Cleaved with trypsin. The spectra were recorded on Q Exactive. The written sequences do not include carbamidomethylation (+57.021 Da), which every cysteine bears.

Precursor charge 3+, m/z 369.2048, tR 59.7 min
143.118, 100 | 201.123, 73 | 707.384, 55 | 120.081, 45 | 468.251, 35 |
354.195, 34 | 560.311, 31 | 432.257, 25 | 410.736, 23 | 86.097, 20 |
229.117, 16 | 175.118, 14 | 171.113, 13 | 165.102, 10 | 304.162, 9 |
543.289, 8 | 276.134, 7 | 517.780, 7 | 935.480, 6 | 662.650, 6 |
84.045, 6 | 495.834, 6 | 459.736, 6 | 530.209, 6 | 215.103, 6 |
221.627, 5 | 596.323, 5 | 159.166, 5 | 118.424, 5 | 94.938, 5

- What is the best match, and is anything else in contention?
  #1 AVDLFQKER (prob. 99%)

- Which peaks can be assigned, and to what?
  143.118 is a2, 201.123 is int(DL-28), 707.384 is y5, 120.081 is imm. F, 468.251 is y7^2, 354.195 is y5^2, 560.311 is y4, 432.257 is y3, 410.736 is y6^2, 86.097 is imm. L/I, 229.117 is int(DL), 175.118 is y1, 171.113 is b2, 304.162 is y2, 543.289 is y4-17, 276.134 is int(FQ), 517.780 is y8^2, 84.045 is imm. E-18, 459.736 is y7-17^2, 215.103 is int(VD)

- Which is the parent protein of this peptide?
  Uncharacterized protein (C3747_15g54, A0A2V2XAQ4, Trypanosoma cruzi), residues 162 to 170; number of other genes with the same peptide: 2.